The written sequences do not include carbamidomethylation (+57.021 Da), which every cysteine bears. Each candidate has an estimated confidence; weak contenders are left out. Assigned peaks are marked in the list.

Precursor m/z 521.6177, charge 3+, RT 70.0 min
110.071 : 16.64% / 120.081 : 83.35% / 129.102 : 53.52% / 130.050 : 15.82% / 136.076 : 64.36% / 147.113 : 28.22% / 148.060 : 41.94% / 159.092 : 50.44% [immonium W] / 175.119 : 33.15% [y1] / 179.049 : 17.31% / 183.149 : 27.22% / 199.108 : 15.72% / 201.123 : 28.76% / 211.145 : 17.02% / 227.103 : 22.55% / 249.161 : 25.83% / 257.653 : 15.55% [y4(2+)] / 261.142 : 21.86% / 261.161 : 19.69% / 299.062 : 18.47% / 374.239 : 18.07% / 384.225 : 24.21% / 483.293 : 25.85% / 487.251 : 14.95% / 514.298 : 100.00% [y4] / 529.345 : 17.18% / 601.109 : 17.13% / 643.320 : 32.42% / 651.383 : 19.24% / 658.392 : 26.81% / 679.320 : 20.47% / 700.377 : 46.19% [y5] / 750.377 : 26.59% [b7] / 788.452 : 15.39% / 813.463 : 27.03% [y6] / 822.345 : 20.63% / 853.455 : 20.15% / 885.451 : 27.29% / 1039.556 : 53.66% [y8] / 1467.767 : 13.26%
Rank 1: QANPIPEIWPIER - 85%
Mods: none
Elemental formula: C72H111N19O20
Precursor error: +3.8 ppm
Matched intensity: 30%
Cleavages seen: 5 of 12
Peptide ends: one end was not made by the enzyme
Residues whose order the peaks leave open: Q1-I5, P6-E7, P10-E12

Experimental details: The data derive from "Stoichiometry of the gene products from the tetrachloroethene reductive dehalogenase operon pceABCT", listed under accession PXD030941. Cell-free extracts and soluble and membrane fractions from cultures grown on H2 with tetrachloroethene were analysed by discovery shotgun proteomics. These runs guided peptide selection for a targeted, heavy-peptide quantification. The peptides come from proteins digested with trypsin. The experiment used Orbitrap Exploris 480 as its mass spectrometer.